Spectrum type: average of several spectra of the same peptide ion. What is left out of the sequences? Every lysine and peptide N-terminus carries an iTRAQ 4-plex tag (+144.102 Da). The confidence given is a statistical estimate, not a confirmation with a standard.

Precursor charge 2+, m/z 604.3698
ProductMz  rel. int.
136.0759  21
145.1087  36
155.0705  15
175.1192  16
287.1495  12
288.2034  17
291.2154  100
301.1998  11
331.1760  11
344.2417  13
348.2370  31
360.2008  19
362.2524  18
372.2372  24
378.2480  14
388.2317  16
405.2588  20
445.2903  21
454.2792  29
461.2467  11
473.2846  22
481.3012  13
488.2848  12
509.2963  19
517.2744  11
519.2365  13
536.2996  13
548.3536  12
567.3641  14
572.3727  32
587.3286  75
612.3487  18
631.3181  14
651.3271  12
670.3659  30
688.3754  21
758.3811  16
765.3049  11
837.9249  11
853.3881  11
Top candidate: IIAAM[Oxidation]TVGK
Confidence in the match: strong
Next best: n/a
Mods: oxidation on M5
Formula: C48[13C]6H98N12[15N]2O14S
Monoisotopic mass: 1206.7250 Da
Backbone bonds with an ion: 3 of 8
Order taken from the database: I1-M5, T6-V7
Assignments:
ion	m/z
y_1	291.22
y_2	348.24
y_4	548.35
prec-64^2+	572.37
cleaved tag	145.11

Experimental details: Source species: Plasmodium falciparum. Fragmentation | HCD.